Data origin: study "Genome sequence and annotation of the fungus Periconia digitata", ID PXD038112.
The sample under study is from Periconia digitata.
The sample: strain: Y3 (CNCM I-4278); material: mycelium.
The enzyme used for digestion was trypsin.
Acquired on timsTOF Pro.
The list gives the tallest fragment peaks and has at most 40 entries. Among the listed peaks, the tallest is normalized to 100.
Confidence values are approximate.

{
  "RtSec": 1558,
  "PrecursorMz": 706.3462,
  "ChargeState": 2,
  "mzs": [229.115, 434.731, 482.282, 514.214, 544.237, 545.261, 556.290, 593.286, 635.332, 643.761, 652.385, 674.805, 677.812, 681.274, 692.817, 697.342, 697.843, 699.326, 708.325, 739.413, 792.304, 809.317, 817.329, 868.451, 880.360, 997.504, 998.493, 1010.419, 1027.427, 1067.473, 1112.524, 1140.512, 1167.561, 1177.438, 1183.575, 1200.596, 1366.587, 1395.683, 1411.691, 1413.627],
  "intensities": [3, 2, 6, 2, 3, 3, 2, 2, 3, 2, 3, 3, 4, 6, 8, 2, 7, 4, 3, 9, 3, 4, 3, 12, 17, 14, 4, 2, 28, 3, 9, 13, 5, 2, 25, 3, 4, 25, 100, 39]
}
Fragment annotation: 482.282 (y4); 652.385 (y6); 739.413 (y7); 868.451 (y8); 434.731 (y8^2+); 997.504 (y9); 1183.575 (y10); 229.115 (b2); 544.237 (b4); 817.329 (b7); 1067.473 (b9); 697.342 (p-18^2+); 697.843 (p-17^2+); 1411.691 (p)
Likeliest peptide: EVWEESGIHLGR
Confidence: almost certain
PTMs: none
Chemical formula: C62H94N18O20
Theoretical neutral mass: 1410.6892 Da
Precursor error: -8.0 ppm
Explained intensity: 49%
Protein: NAD(+) diphosphatase (PDIGIT_LOCUS2566, A0A9W4U452)
Observed mass: 1410.678 Da
Order taken from the database: E1-V2, L10-R12